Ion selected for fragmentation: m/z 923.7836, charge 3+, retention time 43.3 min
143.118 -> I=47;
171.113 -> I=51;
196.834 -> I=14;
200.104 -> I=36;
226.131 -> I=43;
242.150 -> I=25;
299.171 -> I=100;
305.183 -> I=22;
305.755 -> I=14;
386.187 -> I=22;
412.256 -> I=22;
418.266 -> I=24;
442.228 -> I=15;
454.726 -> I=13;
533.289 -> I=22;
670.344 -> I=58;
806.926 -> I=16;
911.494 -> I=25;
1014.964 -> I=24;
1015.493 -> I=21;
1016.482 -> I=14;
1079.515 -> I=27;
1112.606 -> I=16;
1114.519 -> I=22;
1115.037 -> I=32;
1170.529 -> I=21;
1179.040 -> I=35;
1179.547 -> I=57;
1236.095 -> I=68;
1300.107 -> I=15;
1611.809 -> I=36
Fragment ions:
y3 +TGK 305.183
y4 +I 418.266
y5 +D 533.289
y6 +H 670.344
y8 +QI 911.494
y14 1611.809
y17++ +C(cam)QE 1014.964
y19++ +AQ 1114.519
y20++ +E 1179.040
b2 +VA 171.113
b3 +Q 299.171
b4 +L 412.256
y20-NH3++ 1170.529
a2 143.118
int AQ 200.104
int QL 242.150
int PC(cam)K 386.187
int AQLE 442.228
y20++ isotope 1179.547
First choice: VAQLEAQC(cam)QEPC(cam)KDTVQIHDITGK isolated at M+1
Confidence: low, 60%
Close rivals: VAQLEAQ(deam)C(cam)QEPC(cam)KDTVQIHDITGK (very low, 20%); other (very low, 20%)
Source protein: Fibrinogen gamma chain (FGG, P02679); Organism: Homo sapiens; Neutral mass: 2768.329 Da (M+1 peak)

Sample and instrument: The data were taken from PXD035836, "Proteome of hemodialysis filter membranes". The biological material was derived from Homo sapiens. Sample details: material: hemodialysis membrane eluate; clinical group: end stage renal disease; treatment: hemodialysis; extract: chaotropic buffer elution; time: day 5; method: Orbitrap Exploris 480 with FAIMS. Protease for the digest: trypsin. Dissociation method: HCD.